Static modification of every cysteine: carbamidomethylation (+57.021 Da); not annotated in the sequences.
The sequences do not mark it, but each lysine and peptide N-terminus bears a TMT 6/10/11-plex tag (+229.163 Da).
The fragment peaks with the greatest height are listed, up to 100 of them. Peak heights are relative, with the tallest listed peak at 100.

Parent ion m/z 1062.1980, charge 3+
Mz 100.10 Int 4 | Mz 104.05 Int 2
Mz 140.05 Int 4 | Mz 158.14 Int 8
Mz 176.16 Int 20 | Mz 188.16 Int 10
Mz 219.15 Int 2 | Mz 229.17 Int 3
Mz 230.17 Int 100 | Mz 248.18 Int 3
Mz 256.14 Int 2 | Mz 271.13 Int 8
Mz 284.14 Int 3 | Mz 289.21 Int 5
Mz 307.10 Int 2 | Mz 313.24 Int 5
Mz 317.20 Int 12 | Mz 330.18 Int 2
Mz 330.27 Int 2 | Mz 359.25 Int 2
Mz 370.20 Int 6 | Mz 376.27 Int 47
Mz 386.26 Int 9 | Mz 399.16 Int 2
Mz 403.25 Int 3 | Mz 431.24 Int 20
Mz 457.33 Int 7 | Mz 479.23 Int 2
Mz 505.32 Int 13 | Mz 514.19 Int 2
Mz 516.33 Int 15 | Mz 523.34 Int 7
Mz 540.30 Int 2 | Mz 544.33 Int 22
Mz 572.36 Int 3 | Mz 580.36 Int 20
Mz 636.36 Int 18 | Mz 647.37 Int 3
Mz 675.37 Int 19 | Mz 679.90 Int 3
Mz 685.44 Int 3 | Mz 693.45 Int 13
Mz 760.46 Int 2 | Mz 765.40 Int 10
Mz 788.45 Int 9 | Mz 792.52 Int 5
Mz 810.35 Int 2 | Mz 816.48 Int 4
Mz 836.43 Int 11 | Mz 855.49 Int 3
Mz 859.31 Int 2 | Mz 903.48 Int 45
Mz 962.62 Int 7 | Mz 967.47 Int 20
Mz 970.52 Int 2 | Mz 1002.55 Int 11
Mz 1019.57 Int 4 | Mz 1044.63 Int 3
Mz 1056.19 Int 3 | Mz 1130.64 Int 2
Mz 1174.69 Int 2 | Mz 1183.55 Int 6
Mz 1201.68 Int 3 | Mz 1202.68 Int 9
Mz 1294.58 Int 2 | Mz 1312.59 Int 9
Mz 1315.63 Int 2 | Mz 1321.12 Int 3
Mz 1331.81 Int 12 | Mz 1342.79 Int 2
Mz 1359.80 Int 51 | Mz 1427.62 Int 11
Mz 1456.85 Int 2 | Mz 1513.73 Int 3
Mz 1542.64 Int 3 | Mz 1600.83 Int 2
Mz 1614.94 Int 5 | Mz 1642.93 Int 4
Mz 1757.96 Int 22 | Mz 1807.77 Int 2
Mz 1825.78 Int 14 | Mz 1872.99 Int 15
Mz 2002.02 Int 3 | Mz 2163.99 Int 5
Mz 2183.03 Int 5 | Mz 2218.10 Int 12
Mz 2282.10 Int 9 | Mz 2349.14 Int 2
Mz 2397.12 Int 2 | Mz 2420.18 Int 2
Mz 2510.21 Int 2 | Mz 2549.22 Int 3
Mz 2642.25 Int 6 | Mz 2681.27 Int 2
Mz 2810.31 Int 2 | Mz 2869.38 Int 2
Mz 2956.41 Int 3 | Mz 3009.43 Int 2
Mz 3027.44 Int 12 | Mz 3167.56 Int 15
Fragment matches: y1 +K at 376.27, y2 +E at 505.32, y3 +M at 636.36, y4 +E at 765.40, y5 +A at 836.43, y6 +M at 967.47, y8 +TD at 1183.55, y9 +E at 1312.59, y10 +D at 1427.62, y11 +D at 1542.64, y13 +PW at 1825.78, y14 +K at 2183.03, y15 +V at 2282.10, y16 +D at 2397.12, y17 +L at 2510.21, y18++ +M at 1321.12, b1 +S at 317.20, b2 +N at 431.24, b3 +I at 544.33, b4 +M at 675.37, b5 +L at 788.45, b6 +D at 903.48, b7 +V at 1002.55, b8 +K at 1359.80, b9 +P at 1456.85, b10 +W at 1642.93, b11 +D at 1757.96, b12 +D at 1872.99, b13 +E at 2002.02, b15 +TD at 2218.10, b16 +M at 2349.14, b17 +A at 2420.18, b18 +E at 2549.22, y1-NH3 at 359.25, y9-H2O at 1294.58, y13-H2O at 1807.77, a1 at 289.21, a2 at 403.25, a3 at 516.33, a4 at 647.37, a5 at 760.46, a8 at 1331.81, a10 at 1614.94, parent-H2O+++ at 1056.19, internal-PW-CO at 256.14, internal-PW at 284.14, internal-PWD at 399.16, internal-VK at 457.33, internal-PWDD at 514.19, internal-DVK at 572.36, internal-LDVK at 685.44, imm. M at 104.05, cleaved tag at 230.17
Candidate: SNIMLDVKPWDDETDMAEMEK
Probability: 99%
Modifications: only the fixed ones | Formula: C129[13C]12H225N28[15N]3O45S3 | Monoisotopic mass: 3183.5747 Da | Share of listed intensity explained: 72% | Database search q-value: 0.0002 | Organism: Nematostella vectensis | Measured neutral mass: 3183.572 Da

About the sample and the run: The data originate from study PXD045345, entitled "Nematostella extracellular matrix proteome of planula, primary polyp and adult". The sample comes from Nematostella vectensis. Sample details: material: decellularized mesoglea (extracellular matrix). Digestion enzyme: trypsin. The instrument in this experiment was Q Exactive.